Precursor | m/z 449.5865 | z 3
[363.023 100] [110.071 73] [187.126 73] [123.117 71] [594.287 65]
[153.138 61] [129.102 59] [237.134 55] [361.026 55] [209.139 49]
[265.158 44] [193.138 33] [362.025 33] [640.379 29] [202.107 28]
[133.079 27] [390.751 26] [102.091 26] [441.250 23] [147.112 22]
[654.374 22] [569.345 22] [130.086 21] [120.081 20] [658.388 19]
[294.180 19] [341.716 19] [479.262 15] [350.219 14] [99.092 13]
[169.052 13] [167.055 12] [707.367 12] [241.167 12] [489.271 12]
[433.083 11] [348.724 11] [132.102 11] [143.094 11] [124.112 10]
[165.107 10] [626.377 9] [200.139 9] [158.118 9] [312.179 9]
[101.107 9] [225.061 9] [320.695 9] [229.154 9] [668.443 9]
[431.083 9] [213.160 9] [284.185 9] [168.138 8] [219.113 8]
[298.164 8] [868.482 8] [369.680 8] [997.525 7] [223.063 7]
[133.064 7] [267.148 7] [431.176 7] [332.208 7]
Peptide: HVLEDIAKFFK 99%
Calculated mass: 1345.7394 Da | Bonds covered: 9 of 10 | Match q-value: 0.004 | From protein: COMM domain-containing protein 8 (COMMD8, Q9NX08) | Residues the ladder does not order: H1-V2
Explained peaks: 110.07 imm(H), 594.29 b5+, 129.10 y1-H2O+, 237.13 b2+, 209.14 a2+, 640.38 y5+, 441.25 y3+, 147.11 y1+, 569.35 y4+, 130.09 y1-NH3+, 120.08 imm(F), 294.18 y2+, 479.26 b4+, 350.22 b3+, 707.37 b6+, 312.18 y5-NH3++, 101.11 imm(K), 320.70 y5++, 868.48 y7+, 997.53 y8+, 332.21 b3-H2O+

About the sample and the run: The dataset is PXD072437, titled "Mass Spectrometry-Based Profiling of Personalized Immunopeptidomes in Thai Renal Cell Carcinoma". The sample originates from Homo sapiens. Experimental condition: material: kidney tumour tissue; clinical group: renal cell carcinoma; extract: HLA class I immunopeptides (W6/32 immunoprecipitation); fraction: 8. A protease was not used on the sample before the peptides were measured. Instrument for these spectra: Q Exactive HF.